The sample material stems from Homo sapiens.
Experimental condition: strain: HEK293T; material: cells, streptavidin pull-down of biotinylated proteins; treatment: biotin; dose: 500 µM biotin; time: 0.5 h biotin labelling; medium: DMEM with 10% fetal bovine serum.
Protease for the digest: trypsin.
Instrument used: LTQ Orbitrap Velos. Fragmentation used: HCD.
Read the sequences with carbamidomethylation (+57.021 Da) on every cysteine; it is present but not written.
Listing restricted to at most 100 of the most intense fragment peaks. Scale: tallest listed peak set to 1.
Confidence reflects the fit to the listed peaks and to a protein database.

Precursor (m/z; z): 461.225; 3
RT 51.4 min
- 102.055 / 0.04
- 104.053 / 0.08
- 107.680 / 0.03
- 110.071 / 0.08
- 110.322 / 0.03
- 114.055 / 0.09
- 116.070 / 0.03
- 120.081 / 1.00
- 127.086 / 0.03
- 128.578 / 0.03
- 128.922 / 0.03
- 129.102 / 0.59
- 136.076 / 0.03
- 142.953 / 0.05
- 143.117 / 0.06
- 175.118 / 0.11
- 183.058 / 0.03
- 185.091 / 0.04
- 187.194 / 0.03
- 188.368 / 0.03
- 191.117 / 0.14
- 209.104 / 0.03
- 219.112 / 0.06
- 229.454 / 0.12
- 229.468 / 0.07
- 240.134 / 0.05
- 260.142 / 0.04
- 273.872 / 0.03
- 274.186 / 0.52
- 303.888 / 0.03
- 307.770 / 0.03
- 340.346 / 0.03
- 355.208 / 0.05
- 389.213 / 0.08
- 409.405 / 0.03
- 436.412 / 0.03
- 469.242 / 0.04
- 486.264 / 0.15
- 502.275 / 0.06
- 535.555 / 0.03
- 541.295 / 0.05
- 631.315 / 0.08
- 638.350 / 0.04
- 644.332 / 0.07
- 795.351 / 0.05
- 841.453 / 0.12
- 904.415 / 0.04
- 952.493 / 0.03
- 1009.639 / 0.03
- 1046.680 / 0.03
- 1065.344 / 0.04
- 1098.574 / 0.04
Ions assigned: y1 +R at 175.118 | y2 +V at 274.186 | y3 +D at 389.213 | y4 +P at 486.264 | y6 +GT at 644.332 | y8 +EM at 904.415 | b2 +FA at 219.112 | b7 at 795.351 | y4-NH3 at 469.242 | a2 at 191.117 | int(MK) at 260.142 | immonium E at 102.055 | immonium M at 104.053 | immonium F at 120.081
Candidate peptides:
1) FAMKEMGTPDVR - 0.99
PTMs: none | Molecular formula: C59H96N16O18S2 | Monoisotopic mass: 1380.6530 Da | Protein match: Large ribosomal subunit protein eL31 (RPL31, P62899) | Protein positions: 52-63